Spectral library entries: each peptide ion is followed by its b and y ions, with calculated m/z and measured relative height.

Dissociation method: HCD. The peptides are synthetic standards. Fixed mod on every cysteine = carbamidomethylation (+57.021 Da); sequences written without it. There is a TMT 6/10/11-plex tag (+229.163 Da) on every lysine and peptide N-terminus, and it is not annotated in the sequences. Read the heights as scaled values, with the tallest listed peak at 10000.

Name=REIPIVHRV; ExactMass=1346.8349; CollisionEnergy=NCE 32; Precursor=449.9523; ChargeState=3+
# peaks
193.639=300 b1^2+
206.127=100 y3^2+
255.661=200 y4^2+
258.161=2000 b2^2+
274.187=100 y2
314.703=800 b3^2+
360.729=500 y6^2+
363.229=700 b4^2+
411.246=1700 y3
417.271=10000 y7^2+
419.771=900 b5^2+
469.305=800 b6^2+
510.315=1700 y4
515.314=200 b2
537.835=700 b7^2+
623.399=600 y5
628.398=200 b3
720.452=1300 y6
833.536=300 y7
838.535=200 b5
937.603=200 b6

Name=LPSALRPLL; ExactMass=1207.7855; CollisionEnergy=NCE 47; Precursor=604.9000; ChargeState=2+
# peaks
132.102=500 y1
245.186=1600 y2
342.239=3201 y3
343.254=10000 b1
434.284=900 b6^2+
440.307=500 b2
498.340=900 y4
527.339=2800 b3
598.376=6201 b4
611.424=600 y5
682.461=800 y6
711.460=1600 b5
769.493=1200 y7
866.546=6899 y8
867.561=2700 b6

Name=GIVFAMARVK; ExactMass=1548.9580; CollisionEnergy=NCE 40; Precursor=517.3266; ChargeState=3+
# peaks
287.192=2300 b1
316.226=400 y3^2+
351.745=700 y4^2+
376.276=10000 y1
400.276=4399 b2
452.784=800 y6^2+
475.344=7202 y2
499.344=8101 b3
526.318=1801 y7^2+
538.318=2100 b8^2+
575.852=2000 y8^2+
632.394=1000 y9^2+
646.413=7402 b4
702.482=500 y4
717.450=7202 b5
833.523=600 y5
848.490=1700 b6
904.560=600 y6
919.527=800 b7
1051.628=1200 y7
1150.697=500 y8

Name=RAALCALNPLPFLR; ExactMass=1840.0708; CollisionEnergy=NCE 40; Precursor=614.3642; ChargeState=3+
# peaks
175.119=4099 y1
193.639=300 b1^2+
218.139=200 y3^2+
229.158=200 b2^2+
264.676=600 b3^2+
266.666=700 y4^2+
288.203=600 y2
321.218=700 b4^2+
371.734=200 y6^2+
386.271=400 b1
401.234=7998 b5^2+
435.271=700 y3
436.752=6299 b6^2+
457.308=200 b2
493.294=3999 b7^2+
532.324=10000 y4
550.316=8198 b8^2+
598.842=800 b9^2+
641.430=700 b4
645.408=1500 y5
655.384=500 b10^2+
742.461=9702 y6
801.460=1400 b5
833.987=100 b13^2+
856.504=4199 y7
872.497=3501 b6
969.588=1100 y8
985.581=1200 b7
1040.625=500 y9
1099.624=2800 b8
1200.656=300 y10

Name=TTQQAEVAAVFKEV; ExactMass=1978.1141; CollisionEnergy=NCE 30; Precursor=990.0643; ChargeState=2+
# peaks
331.218=3030 b1
432.266=2424 b2
560.324=3333 b3
604.387=2727 y3
688.383=3030 b4
751.455=6362 y4
759.420=2727 b5
850.524=2122 y5
867.004=6060 b12^2+
888.462=3940 b6
921.561=3333 y6
931.525=10000 b13^2+
987.531=3940 b7
992.598=5454 y7
1058.568=3635 b8
1091.666=1515 y8
1129.605=3030 b9
1220.709=2424 y9
1228.673=2424 b10
1291.746=3030 y10
1419.804=2424 y11

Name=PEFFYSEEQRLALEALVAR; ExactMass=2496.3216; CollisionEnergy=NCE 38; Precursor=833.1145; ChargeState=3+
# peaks
175.119=9600 y1
246.156=1600 y2
345.224=1000 y3
456.266=3401 b2
529.346=4500 y5
603.334=2500 b3
620.380=10000 y11^2+
658.388=2100 y6
684.902=3201 y12^2+
750.402=4700 b4
771.472=1899 y7
771.875=1700 b10^2+
842.509=3701 y8
863.936=1899 b12^2+
874.471=1000 y15^2+
913.466=3401 b5
920.478=1700 b13^2+
955.594=3701 y9
984.999=4900 b14^2+
1000.498=2100 b6
1020.517=5098 b15^2+
1021.539=3899 y17^2+
1077.059=3501 b16^2+
1126.594=1300 b17^2+
1129.540=1700 b7
1162.112=4199 b18^2+
1258.583=1300 b8

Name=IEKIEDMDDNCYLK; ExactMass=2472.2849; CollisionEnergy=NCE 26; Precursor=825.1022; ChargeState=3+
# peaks
343.254=800 b1
376.276=3601 y1
415.281=500 b3^2+
471.823=800 b4^2+
472.297=600 b2
489.360=1801 y2
536.344=2300 b5^2+
593.858=10000 b6^2+
652.423=1600 y3
659.378=1300 b7^2+
716.892=6201 b8^2+
774.405=7700 b9^2+
812.454=1300 y4
831.426=1600 b10^2+
911.442=1899 b11^2+
926.497=3401 y5
992.973=2200 b12^2+
1001.505=600 y12^2+
1041.524=2600 y6
1049.516=2100 b13^2+
1066.026=800 y13^2+
1156.551=500 y7
1287.591=2900 y8
1402.618=600 y9

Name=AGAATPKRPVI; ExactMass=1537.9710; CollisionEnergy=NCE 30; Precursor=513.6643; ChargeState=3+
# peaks
132.102=937 y1
301.207=2500 b1
328.223=4687 y3
358.229=937 b2
429.266=1875 b3
469.821=4062 y6^2+
484.324=1250 y4
500.303=10000 b4
520.345=1562 y7^2+
528.334=6873 b7^2+
555.863=1875 y8^2+
591.382=1562 y9^2+
601.351=5934 b5
606.385=4687 b8^2+
619.893=7185 y10^2+
938.635=937 y6

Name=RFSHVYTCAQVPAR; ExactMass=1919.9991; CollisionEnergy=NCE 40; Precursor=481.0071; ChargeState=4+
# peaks
172.108=1200 y3^2+
175.119=8101 y1
246.156=1500 y2
310.690=400 b3^2+
340.526=200 b6^3+
343.209=10000 y3
379.219=7002 b4^2+
386.271=500 b1
428.753=8198 b5^2+
442.277=3601 y4
510.285=4500 b6^2+
560.809=2200 b7^2+
570.336=2100 y5
620.372=600 b3
640.824=1600 b8^2+
676.343=600 b9^2+
757.431=2200 b4
856.499=900 b5
1019.562=300 b6
1120.610=200 b7

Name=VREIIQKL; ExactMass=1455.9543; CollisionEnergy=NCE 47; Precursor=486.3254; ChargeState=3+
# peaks
132.102=2222 y1
243.174=6943 b2^2+
307.695=8335 b3^2+
329.239=6113 b1
364.237=2500 b4^2+
420.779=2222 b5^2+
484.808=1945 b6^2+
485.340=1666 b2
489.360=10000 y2
614.382=4167 b3
617.418=7222 y3
727.466=2500 b4
730.502=2778 y4
840.550=2222 b5
968.609=3333 b6

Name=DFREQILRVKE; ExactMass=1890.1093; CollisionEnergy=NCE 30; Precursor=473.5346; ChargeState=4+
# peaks
148.060=100 y1
324.687=300 b3^2+
345.197=5400 b1
389.208=100 b4^2+
429.917=300 b8^3+
437.290=400 y5^2+
453.238=100 b5^2+
467.291=200 y9^3+
493.832=300 y6^2+
505.318=200 y2
509.780=300 b6^2+
516.314=10000 y10^3+
557.861=200 y7^2+
622.382=200 y8^2+

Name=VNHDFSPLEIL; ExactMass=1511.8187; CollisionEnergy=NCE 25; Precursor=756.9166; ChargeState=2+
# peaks
245.186=300 y2
421.722=100 b5^2+
465.238=800 b6^2+
513.764=400 b7^2+
570.306=1500 b8^2+
580.340=100 b3
584.365=700 y5
634.827=10000 b9^2+
671.397=200 y6
691.369=2900 b10^2+
695.367=400 b4
842.436=500 b5
929.468=1700 b6
1139.605=200 b8
1268.647=400 b9